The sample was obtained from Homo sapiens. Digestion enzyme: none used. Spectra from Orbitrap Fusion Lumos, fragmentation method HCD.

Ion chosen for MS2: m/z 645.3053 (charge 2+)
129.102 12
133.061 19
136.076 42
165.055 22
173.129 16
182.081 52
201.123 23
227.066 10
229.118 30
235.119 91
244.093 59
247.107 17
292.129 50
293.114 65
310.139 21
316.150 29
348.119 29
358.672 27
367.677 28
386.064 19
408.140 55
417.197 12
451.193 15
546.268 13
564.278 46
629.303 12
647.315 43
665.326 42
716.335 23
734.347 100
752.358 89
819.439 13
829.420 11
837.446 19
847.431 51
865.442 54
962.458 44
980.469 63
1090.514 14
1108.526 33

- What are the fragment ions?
  182.08 [y1] | 310.14 [y2] | 235.12 [b2] | 451.19 [b4] | 564.28 [b5] | 665.33 [b6] | 752.36 [b7] | 865.44 [b8] | 980.47 [b9] | 1108.53 [b10] | 292.13 [y2-H2O] | 293.11 [y2-NH3] | 408.14 [y3-NH3] | 546.27 [b5-H2O] | 647.32 [b6-H2O] | 734.35 [b7-H2O] | 367.68 [b7-H2O²⁺] | 847.43 [b8-H2O] | 962.46 [b9-H2O] | 1090.51 [b10-H2O] | 837.45 [a8] | 173.13 [SL-CO internal] | 201.12 [SL internal] | 229.12 [DI internal] | 244.09 [DQ internal] | 316.15 [SLD internal] | 417.20 [DITS internal] | 136.08 [Imm-Y]

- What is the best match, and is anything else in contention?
    HPTDITSLDQY (prob. 99%)

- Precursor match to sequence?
  Theory gives m/z 645.3040; the error is then +1.9 ppm.

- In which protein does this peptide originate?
  Endoplasmin (HSP90B1, P14625), residues 517 to 527.

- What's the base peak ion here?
  m/z 734.347, ion b7-H2O, the first 7 residues (HPTDITS), charge 1+ after loss of water.